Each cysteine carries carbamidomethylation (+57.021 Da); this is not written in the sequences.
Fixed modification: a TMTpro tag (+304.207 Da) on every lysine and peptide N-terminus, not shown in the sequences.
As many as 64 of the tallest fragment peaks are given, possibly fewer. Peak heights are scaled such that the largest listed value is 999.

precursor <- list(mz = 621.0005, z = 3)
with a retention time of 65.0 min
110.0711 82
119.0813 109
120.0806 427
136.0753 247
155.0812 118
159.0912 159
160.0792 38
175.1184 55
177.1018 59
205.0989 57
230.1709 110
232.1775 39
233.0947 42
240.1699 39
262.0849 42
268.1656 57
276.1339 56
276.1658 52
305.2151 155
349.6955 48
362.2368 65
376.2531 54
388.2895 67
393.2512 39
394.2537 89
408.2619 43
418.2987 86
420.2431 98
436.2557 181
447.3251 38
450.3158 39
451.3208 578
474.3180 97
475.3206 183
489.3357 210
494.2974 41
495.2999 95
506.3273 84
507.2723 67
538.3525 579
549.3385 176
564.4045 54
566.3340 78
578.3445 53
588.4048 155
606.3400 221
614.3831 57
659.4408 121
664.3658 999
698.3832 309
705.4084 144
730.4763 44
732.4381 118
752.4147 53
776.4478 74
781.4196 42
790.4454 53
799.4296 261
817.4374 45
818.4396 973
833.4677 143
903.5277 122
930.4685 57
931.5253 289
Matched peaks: 155.0812 (internal PG); 205.0989 (internal MT-CO); 233.0947 (internal MT); 262.0849 (internal TC); 268.1656 (internal PGL); 305.2151 (whole tag); 349.6955 (y3^2); 408.2619 (a1); 436.2557 (b1); 451.3208 (y1); 538.3525 (y2); 549.3385 (b2); 664.3658 (b3); 698.3832 (y3); 781.4196 (y4-H2O); 790.4454 (a5); 799.4296 (y4); 818.4396 (b5); 903.5277 (a6); 930.4685 (y5); 931.5253 (b6)
Best hit: MLDPGLMTCSK - secure, 99%
Modifications: only the fixed ones
Chemical formula: C67[13C]14H139N15[15N]4O23S3
Precursor error: -0.4 ppm
Intensity explained: 55%
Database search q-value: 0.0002
Protein match: CCAAT/enhancer-binding protein zeta (CEBPZ, Q03701)
Location: 552-562
Species: Homo sapiens
Observed mass: 1859.980 Da
Order not fixed by the main ion series: P4-G5

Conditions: The sample material stems from Homo sapiens. Experimental condition: material: cells. Proteolysis: trypsin. MS2 fragmentation method: HCD.